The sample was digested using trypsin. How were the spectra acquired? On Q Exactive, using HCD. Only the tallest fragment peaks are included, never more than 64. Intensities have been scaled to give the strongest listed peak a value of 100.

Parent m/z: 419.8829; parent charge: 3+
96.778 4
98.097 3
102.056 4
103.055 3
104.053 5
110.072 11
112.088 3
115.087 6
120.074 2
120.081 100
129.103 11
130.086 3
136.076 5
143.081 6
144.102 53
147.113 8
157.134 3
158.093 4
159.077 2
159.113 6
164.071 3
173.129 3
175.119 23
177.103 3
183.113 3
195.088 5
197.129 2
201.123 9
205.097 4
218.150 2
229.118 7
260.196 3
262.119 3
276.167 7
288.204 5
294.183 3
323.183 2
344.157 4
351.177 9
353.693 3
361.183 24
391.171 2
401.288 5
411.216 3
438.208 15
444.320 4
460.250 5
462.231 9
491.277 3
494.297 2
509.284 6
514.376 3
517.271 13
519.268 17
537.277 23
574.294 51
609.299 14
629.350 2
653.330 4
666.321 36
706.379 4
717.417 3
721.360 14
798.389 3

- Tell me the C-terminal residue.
  Arginine, R.

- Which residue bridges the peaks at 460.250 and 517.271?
  The residue mass of glycine (G) is 57.021, which matches the gap of 57.021.

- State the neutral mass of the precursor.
  M = (m/z − 1.00728) × 3 = 1256.627 Da.

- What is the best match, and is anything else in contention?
  * HGGVSVFGGVGER: very strong, 99%

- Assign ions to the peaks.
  {"175.12": "y1", "361.18": "y3", "460.25": "y4", "517.27": "y5", "574.29": "y6", "721.36": "y7", "195.09": "b2", "351.18": "b4", "438.21": "b5", "537.28": "b6", "798.39": "b9", "158.09": "y1-NH3", "344.16": "y3-NH3", "519.27": "b6-H2O", "323.18": "a4", "509.28": "a6", "177.10": "FG-CO internal", "205.10": "FG internal", "262.12": "FGG internal", "102.06": "immonium E", "110.07": "immonium H", "112.09": "immonium R-NH3", "120.08": "immonium F"}

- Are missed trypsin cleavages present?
  Zero.

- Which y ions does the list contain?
  y1, y3, y4, y5, y6 and y7.

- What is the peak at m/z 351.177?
  The ion observed at m/z 351.177 is b4. It represents the first 4 residues (HGGV), charge 1+.